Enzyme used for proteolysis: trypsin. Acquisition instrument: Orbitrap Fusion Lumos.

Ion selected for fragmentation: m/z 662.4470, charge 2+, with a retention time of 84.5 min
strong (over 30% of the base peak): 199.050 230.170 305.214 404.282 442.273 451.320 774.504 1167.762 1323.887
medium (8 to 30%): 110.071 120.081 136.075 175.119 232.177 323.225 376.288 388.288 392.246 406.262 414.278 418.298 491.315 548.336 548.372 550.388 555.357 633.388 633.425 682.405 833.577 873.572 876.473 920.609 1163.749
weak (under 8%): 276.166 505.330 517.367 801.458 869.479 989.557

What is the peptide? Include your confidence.
* (+304.21)-VSGILVK(+304.21): fairly high

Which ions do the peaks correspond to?
- 451.320: y1
- 305.214: whole tag
- 774.504: b5
- 1323.887: precursor
- 404.282: b1
- 548.336: b3
- 550.388: y2
- 376.288: a1
- 873.572: b6
- 920.609: y6
- 491.315: b2
- 833.577: y5

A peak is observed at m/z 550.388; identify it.
That's y2 at m/z 550.388, in other words the last 2 residues (VK), charge 1+.

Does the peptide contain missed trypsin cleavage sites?
No missed sites.

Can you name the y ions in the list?
y1, y2, y5 and y6.

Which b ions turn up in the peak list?
b1, b2, b3, b5 and b6.